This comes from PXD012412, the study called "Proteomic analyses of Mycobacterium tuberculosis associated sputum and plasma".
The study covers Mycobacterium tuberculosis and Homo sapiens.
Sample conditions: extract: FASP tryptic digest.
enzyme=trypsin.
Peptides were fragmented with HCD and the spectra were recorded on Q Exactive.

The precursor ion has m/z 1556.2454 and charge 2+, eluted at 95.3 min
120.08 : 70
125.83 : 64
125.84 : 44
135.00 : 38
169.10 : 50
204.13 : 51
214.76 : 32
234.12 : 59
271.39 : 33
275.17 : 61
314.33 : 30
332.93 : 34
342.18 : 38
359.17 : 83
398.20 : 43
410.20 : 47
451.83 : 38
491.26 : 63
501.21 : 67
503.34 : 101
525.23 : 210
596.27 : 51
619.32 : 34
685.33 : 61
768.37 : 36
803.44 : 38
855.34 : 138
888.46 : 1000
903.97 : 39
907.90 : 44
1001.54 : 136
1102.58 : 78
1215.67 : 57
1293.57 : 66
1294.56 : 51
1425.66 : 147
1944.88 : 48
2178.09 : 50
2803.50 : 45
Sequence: NFPPSQDASGDLYTTSSQLTLPATQCLAGK
P(correct): 0.90
Modifications: none; Mass error: -3.3 ppm; Intensity explained: 61%; Cleavages seen: 9 of 29; Species: Homo sapiens; Observed mass: 3110.476 Da
Annotated peaks:
120.08 : 70 imm. F
125.83 : 64 unassigned
125.84 : 44 unassigned
135.00 : 38 unassigned
169.10 : 50 internal PA
204.13 : 51 y2
214.76 : 32 unassigned
234.12 : 59 a2
271.39 : 33 unassigned
275.17 : 61 y3
314.33 : 30 unassigned
332.93 : 34 unassigned
342.18 : 38 unassigned
359.17 : 83 b3
398.20 : 43 internal PATQ
410.20 : 47 unassigned
451.83 : 38 unassigned
491.26 : 63 y5
501.21 : 67 internal PATQC
503.34 : 101 unassigned
525.23 : 210 internal PPSQD
596.27 : 51 unassigned
619.32 : 34 y6
685.33 : 61 unassigned
768.37 : 36 unassigned
803.44 : 38 unassigned
855.34 : 138 unassigned
888.46 : 1000 y9
903.97 : 39 unassigned
907.90 : 44 unassigned
1001.54 : 136 y10
1102.58 : 78 y11
1215.67 : 57 y12
1293.57 : 66 unassigned
1294.56 : 51 unassigned
1425.66 : 147 unassigned
1944.88 : 48 unassigned
2178.09 : 50 unassigned
2803.50 : 45 unassigned